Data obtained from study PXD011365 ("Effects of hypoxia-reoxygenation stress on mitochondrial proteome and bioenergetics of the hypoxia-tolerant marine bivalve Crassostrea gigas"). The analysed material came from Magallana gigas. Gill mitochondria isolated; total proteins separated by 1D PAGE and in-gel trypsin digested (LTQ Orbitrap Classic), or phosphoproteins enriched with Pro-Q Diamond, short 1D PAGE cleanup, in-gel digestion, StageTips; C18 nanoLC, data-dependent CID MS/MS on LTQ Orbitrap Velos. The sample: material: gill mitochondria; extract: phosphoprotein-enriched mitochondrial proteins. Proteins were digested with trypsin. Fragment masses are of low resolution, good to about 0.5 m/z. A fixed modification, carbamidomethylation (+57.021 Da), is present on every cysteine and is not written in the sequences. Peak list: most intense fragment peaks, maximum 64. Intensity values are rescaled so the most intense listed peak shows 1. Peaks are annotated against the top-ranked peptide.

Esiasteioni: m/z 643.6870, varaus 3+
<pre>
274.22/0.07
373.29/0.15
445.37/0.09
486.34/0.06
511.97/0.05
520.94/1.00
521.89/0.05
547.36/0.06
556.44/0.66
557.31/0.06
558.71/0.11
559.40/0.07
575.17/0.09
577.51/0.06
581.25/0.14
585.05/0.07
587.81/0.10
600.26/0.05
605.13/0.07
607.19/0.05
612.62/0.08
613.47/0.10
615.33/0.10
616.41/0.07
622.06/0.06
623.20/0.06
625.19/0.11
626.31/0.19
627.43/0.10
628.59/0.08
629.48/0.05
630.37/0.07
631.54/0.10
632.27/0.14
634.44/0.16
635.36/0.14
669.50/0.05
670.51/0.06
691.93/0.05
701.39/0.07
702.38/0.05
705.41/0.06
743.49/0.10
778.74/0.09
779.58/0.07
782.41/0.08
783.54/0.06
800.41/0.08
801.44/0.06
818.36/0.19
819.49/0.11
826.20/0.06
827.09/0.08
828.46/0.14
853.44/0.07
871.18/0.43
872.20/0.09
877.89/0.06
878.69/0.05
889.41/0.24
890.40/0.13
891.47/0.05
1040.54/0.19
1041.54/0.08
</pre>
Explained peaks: 274.22 = y2 | 373.29 = y3 | 486.34 = y4 | 615.33 = y5 | 743.49 = y6 | 1040.54 = y9 | 520.94 = y9^2+ | 556.44 = y10^2+ | 691.93 = y13^2+ | 871.18 = y16^2+ | 705.41 = b7 | 818.36 = b8 | 889.41 = b9 | 445.37 = b9^2+ | 778.74 = b15^2+ | 828.46 = b16^2+ | 800.41 = b8-18 | 819.49 = b8 13C | 890.40 = b9 13C | 1041.54 = y9 13C
Assignment: STPNFSALAPSLQELVVR [near certain]
Calculated monoisotopic mass: 1928.0367 Da; Explained intensity: 53%; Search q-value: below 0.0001; Precursor neutral mass: 1928.039 Da